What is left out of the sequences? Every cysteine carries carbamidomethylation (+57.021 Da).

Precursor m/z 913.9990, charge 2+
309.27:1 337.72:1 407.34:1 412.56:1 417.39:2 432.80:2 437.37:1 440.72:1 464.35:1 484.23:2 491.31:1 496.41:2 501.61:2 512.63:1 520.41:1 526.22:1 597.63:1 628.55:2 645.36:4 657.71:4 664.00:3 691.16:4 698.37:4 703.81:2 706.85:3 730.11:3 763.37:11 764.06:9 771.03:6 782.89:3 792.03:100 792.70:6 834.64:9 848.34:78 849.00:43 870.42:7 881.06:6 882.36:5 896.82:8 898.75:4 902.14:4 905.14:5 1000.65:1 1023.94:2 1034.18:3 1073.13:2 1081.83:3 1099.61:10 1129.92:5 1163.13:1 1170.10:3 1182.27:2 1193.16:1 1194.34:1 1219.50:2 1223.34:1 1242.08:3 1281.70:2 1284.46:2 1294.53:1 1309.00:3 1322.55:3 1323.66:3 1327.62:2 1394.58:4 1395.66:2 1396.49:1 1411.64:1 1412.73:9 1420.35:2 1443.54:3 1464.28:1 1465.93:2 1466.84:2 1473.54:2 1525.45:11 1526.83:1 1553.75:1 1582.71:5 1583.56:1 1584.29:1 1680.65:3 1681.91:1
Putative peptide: [+26.0157]-LAPDYDALDVANKIGII
Match confidence: moderate, 65%
Ion assignments:
763.37 b14(2+)
792.03 b15(2+)
848.34 b16(2+)
905.14 precursor-H2O(2+)
1099.61 b10
1394.58 b13-H2O
1412.73 b13
1582.71 b15
1583.56 b15 iso1

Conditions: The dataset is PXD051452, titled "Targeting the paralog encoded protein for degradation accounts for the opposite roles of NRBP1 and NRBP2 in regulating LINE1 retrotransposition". organism=Homo sapiens. Recorded for this sample: strain: MCF-7; material: cells; extract: immunoprecipitate, in-gel trypsin digest. Proteins were proteolysed with trypsin. Fragments were measured at unit resolution, so match them within 0.5 m/z.